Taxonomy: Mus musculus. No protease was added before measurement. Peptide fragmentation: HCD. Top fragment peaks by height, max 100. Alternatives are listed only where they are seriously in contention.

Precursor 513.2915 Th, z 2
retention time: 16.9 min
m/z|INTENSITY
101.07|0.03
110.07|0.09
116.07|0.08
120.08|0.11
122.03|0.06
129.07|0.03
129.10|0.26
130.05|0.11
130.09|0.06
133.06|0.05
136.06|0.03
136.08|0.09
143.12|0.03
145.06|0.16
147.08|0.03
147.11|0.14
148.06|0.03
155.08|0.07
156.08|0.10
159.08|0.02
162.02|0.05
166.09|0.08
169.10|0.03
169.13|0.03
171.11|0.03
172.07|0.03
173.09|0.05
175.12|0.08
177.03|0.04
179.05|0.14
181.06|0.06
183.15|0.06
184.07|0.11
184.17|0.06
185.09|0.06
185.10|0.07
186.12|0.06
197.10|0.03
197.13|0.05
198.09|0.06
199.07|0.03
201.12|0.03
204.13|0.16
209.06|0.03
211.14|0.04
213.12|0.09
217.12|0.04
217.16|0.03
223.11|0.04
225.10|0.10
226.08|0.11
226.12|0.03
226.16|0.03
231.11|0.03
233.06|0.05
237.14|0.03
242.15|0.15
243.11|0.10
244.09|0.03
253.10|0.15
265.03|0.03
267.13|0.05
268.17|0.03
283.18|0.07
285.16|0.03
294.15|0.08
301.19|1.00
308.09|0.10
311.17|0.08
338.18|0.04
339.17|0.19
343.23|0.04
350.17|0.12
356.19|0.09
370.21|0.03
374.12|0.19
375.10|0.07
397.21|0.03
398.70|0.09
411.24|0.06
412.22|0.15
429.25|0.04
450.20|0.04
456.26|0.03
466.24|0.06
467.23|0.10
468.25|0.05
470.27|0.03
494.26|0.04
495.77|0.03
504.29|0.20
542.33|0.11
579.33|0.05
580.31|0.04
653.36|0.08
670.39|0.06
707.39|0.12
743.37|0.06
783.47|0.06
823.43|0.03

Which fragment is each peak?
147.11 → y1
204.13 → y2
301.19 → y3
429.25 → y4
542.33 → y5
670.39 → y6
783.47 → y7
243.11 → b2
356.19 → b3
129.10 → y1-H2O
130.09 → y1-NH3
186.12 → y2-H2O
283.18 → y3-H2O
411.24 → y4-H2O
412.22 → y4-NH3
653.36 → y6-NH3
225.10 → b2-H2O
226.08 → b2-NH3
338.18 → b3-H2O
339.17 → b3-NH3
466.24 → b4-H2O
467.23 → b4-NH3
579.33 → b5-H2O
580.31 → b5-NH3
707.39 → b6-H2O
101.07 → a1
504.29 → precursor-H2O++
370.21 → internal-QLQ

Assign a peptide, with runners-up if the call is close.
QNLQLQPGK [99%]

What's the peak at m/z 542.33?
m/z 542.33 is labelled y5, which refers to the last 5 residues (LQPGK), charge 1+.